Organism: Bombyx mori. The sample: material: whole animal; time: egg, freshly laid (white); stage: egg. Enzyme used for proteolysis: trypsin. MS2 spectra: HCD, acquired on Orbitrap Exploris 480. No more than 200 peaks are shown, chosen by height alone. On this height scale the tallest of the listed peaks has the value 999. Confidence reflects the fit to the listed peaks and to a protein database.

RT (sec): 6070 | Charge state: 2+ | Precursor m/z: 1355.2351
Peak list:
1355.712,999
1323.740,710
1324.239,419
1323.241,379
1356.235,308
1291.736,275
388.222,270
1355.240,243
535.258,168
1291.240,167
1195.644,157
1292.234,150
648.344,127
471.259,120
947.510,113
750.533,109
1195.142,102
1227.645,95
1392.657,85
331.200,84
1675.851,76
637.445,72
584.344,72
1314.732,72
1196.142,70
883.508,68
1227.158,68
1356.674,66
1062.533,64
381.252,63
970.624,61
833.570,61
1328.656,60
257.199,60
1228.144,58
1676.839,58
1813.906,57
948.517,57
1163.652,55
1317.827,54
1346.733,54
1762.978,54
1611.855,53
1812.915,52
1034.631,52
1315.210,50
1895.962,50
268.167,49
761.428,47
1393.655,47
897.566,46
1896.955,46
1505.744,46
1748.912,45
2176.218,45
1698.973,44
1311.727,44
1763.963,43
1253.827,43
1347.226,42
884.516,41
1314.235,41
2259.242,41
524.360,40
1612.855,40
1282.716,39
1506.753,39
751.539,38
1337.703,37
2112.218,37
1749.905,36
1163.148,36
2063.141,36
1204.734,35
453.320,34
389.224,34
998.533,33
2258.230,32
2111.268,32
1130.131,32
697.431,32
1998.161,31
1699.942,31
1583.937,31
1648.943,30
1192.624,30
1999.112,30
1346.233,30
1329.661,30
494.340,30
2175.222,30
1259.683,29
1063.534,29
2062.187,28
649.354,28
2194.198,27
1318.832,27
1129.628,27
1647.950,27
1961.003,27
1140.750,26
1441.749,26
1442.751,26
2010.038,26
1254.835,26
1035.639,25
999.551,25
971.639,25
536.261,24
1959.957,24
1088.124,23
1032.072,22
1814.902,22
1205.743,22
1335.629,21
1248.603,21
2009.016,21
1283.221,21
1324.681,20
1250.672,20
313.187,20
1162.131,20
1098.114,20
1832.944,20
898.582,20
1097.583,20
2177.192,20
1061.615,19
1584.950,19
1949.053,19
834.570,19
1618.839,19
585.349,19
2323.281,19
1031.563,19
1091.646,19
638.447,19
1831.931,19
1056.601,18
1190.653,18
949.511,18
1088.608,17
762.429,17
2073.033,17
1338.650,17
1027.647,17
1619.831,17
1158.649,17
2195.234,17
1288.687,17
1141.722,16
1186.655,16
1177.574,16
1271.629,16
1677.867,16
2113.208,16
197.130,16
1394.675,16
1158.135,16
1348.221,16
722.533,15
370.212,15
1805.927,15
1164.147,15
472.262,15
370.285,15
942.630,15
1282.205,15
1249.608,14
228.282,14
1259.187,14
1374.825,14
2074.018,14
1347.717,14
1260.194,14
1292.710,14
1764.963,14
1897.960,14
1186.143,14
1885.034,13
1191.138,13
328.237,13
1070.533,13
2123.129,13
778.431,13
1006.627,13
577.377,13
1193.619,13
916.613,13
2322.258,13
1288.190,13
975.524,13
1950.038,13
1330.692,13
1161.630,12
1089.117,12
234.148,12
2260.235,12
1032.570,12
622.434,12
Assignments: 234.148 y2 +SK, 331.200 y3 +P, 388.222 y4 +G, 535.258 y5 +M(+15.99), 648.344 y6 +L, 761.428 y7 +L, 947.510 y8 +W, 1062.533 y9 +D, 1177.574 y10 +D, 1248.603 y11 +A, 1335.629 y12 +S, 1392.657 y13 +G, 1505.744 y14 +L, 1618.839 y15 +L, 1675.851 y16 +G, 1812.915 y17 +H, 1959.957 y18 +M(+15.99), 2073.033 y19 +L, 1227.158 y23^2, 257.199 b2 +KK, 453.320 b4 +PV, 524.360 b5 +A, 637.445 b6 +L, 750.533 b7 +L, 897.566 b8 +M(+15.99), 1034.631 b9 +H, 1091.646 b10 +G, 1204.734 b11 +L, 1317.827 b12 +L, 1374.825 b13 +G, 1647.950 b16 +SAD, 1762.978 b17 +D, 1949.053 b18 +W, 1031.563 b19^2 +L, 2175.222 b20 +L, 1088.124 b20^2, 2322.258 b21 +M(+15.99), 1161.630 b21^2, 313.187 y3-H2O, 370.212 y4-H2O, 471.259 y5-CH4SO, 584.344 y6-CH4SO, 697.431 y7-CH4SO, 883.508 y8-CH4SO, 998.533 y9-CH4SO, 1271.629 y12-CH4SO, 1328.656 y13-CH4SO, 1441.749 y14-CH4SO, 1611.855 y16-CH4SO, 1748.912 y17-CH4SO, 1195.142 y23-CH4SO^2, 833.570 b8-CH4SO, 970.624 b9-CH4SO, 1027.647 b10-CH4SO, 1253.827 b12-CH4SO, 1583.937 b16-CH4SO, 1698.973 b17-CH4SO, 722.533 a7, 1006.627 a9, 1323.241 p-CH4SO^2, 1346.233 p-H2O^2, 1355.240 p^2, 268.167 PVA internal, 381.252 PVAL internal, 494.340 PVALL internal, 389.224 y4 13C, 472.262 y5-CH4SO 13C, 536.261 y5 13C, 585.349 y6-CH4SO 13C, 638.447 b6 13C, 751.539 b7 13C, 762.429 y7 13C, 834.570 b8-CH4SO 13C, 884.516 y8-CH4SO 13C, 948.517 y8 13C, 1032.072 b19^2 13C, 1032.570 b19^2 13C2, 1035.639 b9 13C, 1063.534 y9 13C, 1162.131 b21^2 13C, 1195.644 y23-CH4SO^2 13C, 1196.142 y23-CH4SO^2 13C2, 1205.743 b11 13C, 1249.608 y11 13C, 1254.835 b12-CH4SO 13C, 1318.832 b12 13C, 1323.740 p-CH4SO^2 13C, 1324.239 p-CH4SO^2 13C2, 1329.661 y13-CH4SO 13C, 1346.733 p-H2O^2 13C, 1347.226 p-H2O^2 13C2, 1347.717 p-H2O^2 13C3, 1393.655 y13 13C, 1442.751 y14-CH4SO 13C, 1506.753 y14 13C, 1584.950 b16-CH4SO 13C, 1612.855 y16-CH4SO 13C, 1619.831 y15 13C, 1648.943 b16 13C, 1749.905 y17-CH4SO 13C, 1813.906 y17 13C, 1814.902 y17 13C2, 2176.218 b20 13C
Ranked matches:
- KKPVALLM(+15.99)HGLLGSADDWLLM(+15.99)GPSK, high
Modified residues: oxidation on M8 and oxidation on M21 | Chemical formula: C122H201N31O34S2 | Precursor mass error: +6.0 ppm | Intensity explained: 60% | Bonds covered: 21 of 24 | Protein match: Egg-specific protein (693022, Q17219)